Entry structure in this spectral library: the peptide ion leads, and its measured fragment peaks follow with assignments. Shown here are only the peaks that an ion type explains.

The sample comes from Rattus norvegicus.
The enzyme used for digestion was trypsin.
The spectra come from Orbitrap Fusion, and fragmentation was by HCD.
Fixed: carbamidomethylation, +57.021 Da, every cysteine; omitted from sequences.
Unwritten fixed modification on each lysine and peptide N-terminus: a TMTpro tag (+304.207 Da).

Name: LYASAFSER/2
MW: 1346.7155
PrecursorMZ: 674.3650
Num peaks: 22
120.081 354 immonium F
136.076 193 immonium Y
157.108 71 y1-H2O
158.092 249 y1-NH3
175.119 999 y1
305.214 467 tag ion
374.167 149 y3-NH3
390.303 295 a1
391.194 112 y3
418.298 466 b1
521.235 176 y4-NH3
538.262 112 y4
581.363 211 b2
609.299 109 y5
652.399 190 b3
696.330 110 y6
721.420 146 b4-H2O
739.431 233 b4
767.366 118 y7
792.459 123 b5-H2O
810.467 206 b5
930.431 285 y8
How sure: firm, 99%

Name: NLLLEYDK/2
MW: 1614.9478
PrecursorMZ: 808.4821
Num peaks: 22
136.076 57 immonium Y
305.215 279 tag ion
391.262 86 a1
419.257 999 b1
433.310 30 y1-H2O
451.320 770 y1
504.347 259 a2
532.342 603 b2
566.347 137 y2
617.431 131 a3
645.426 663 b3
729.411 235 y3
730.516 48 a4
758.510 260 b4
840.443 54 y4-H2O
858.455 105 y4
859.558 32 a5
887.554 194 b5
971.536 79 y5
1050.616 46 b6
1084.621 45 y6
1165.644 128 b7
How sure: firm, 99%

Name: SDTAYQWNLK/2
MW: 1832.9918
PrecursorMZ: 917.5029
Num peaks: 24
136.076 182 immonium Y
305.215 526 tag ion
364.250 74 a1
392.246 300 b1
451.320 999 y1
507.274 676 b2
564.404 309 y2
590.309 75 b3-H2O
608.321 274 b3
651.362 137 a4
661.347 137 b4-H2O
678.447 314 y3
679.358 586 b4
814.427 106 a5
842.421 388 b5
847.496 84 y4-NH3
864.526 231 y4
942.486 64 a6
970.479 417 b6
975.554 90 y5-NH3
1138.549 79 b7-H2O
1155.651 76 y6
1156.556 86 b7
1270.601 120 b8
How sure: firm, 99%

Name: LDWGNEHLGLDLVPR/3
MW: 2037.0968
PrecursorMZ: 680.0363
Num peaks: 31
158.092 89 y1-NH3
159.092 152 immonium W
175.119 295 y1
223.155 120 int HL-CO
249.098 115 int EH-H2O
251.150 140 int HL
255.145 438 y2-NH3
267.109 88 int EH
272.171 441 y2
286.140 117 int GLD
305.214 65 tag ion
371.240 77 y3
390.303 64 a1
399.223 131 int LGLD
418.298 212 b1
484.324 999 y4
533.325 689 b2
578.789 142 b7^2
599.351 135 y5
712.436 83 y6
719.404 136 b3
769.456 795 y7
776.426 236 b4
777.897 47 b11^2
862.475 48 a5
882.540 479 y8
890.469 309 b5
991.517 102 a6
1019.510 389 b6
1019.599 139 y9
1319.706 48 y12
How sure: good, 90%